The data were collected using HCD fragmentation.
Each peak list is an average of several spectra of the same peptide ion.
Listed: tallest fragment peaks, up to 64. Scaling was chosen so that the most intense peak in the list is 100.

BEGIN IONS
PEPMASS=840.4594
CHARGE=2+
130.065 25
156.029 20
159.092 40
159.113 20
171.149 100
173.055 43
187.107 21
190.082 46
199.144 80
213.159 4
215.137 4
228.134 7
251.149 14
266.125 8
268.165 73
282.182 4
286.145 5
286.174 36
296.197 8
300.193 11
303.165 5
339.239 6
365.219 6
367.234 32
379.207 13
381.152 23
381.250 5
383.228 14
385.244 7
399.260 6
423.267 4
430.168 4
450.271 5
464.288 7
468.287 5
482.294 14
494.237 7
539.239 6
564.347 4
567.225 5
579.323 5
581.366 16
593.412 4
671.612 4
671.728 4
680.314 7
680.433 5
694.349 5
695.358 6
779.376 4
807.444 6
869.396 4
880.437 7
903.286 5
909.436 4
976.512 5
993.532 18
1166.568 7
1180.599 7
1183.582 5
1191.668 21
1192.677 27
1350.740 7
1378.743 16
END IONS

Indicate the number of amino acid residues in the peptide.
It contains 15 residues.

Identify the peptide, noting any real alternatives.
VVSVLTVLHQDWLNG (confident)

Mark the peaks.
190.08,y2 +NG
303.17,y3 +L
869.40,y7
199.14,b2 +VV
286.17,b3 +S
385.24,b4 +V
1191.67,b11
173.06,y2-NH3
268.17,b3-H2O
367.23,b4-H2O
581.37,b6-H2O
680.43,b7-H2O
171.15,a2
159.11,int. VS-CO
187.11,int. VS
213.16,int. VL
215.14,int. LT
228.13,int. LN
251.15,int. LH
266.13,int. HQ
282.18,int. SVL-H2O
300.19,int. SVL
379.21,int. LHQ
381.15,int. HQD
399.26,int. VSVL
430.17,int. QDW
494.24,int. LHQD
567.23,int. HQDW
159.09,immonium W
1192.68,b11 M+1

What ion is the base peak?
The peak at m/z 171.149 is the ion a2, which here means the first 2 residues (VV), charge 1+, minus CO.